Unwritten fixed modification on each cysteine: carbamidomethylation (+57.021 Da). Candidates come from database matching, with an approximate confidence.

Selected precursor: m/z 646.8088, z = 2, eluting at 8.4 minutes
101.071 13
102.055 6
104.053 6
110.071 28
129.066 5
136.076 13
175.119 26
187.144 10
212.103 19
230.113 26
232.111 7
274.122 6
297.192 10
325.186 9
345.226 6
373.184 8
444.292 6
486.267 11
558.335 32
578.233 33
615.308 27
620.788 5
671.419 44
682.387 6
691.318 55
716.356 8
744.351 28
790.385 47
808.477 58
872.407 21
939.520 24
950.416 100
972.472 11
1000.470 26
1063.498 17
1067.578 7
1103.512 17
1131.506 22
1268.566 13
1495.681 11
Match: GATLCVICQDR
ID confidence: very strong, 99%
Cleavages seen: 7 of 10 | Measured neutral mass: 1291.603 Da
Assigned peaks: 101.07 = a2, 129.07 = b2, 175.12 = y1, 212.10 = b3-H2O, 230.11 = b3, 274.12 = int(LC), 325.19 = b4-H2O, 578.23 = y4, 691.32 = y5, 790.39 = y6, 950.42 = y7, 1063.50 = y8

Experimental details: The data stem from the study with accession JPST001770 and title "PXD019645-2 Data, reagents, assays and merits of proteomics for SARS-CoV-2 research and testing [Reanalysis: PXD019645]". Cleavage enzyme: trypsin. The peptides were measured on Orbitrap Fusion Lumos.